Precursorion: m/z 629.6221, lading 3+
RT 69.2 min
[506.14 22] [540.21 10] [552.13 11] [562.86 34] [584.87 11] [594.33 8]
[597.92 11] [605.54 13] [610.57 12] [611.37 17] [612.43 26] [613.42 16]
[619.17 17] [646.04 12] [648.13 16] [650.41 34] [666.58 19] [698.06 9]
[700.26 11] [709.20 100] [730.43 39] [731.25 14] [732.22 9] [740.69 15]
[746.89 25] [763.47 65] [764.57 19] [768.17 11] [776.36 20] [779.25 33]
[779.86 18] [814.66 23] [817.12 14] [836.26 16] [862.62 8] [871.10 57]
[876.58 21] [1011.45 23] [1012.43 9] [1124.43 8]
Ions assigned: 650.41 [y5] | 763.47 [y6] | 876.58 [y7] | 552.13 [b5] | 768.17 [b7] | 1011.45 [b9] | 506.14 [b9(2+)] | 1124.43 [b10] | 562.86 [b10(2+)] | 619.17 [b11(2+)] | 814.66 [b14(2+)] | 764.57 [y6+i] | 1012.43 [b9+i]
Interpretation: M[Oxidation]MDASSENEILNEFLK [0.60]; alternatively MM[Oxidation]DASSENEILNEFLK [0.30]
These differ only in where the modification sits.
Precursor neutral mass: 1885.844 Da

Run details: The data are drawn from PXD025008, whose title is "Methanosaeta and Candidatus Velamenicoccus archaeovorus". The sample: run type: fraction series; organism: Methanosaeta and Candidatus Velamenicoccus archaeovorus (enrichment culture); material: cells; medium: methanogenic medium with limonene as carbon source; extract: 10 000 S pellet (10kS cells); fraction: gel slice 02. Enzyme: trypsin. The mass spectrometer used was LTQ Orbitrap Velos, with CID as the fragmentation method. Fragment m/z values are accurate only to about 0.5.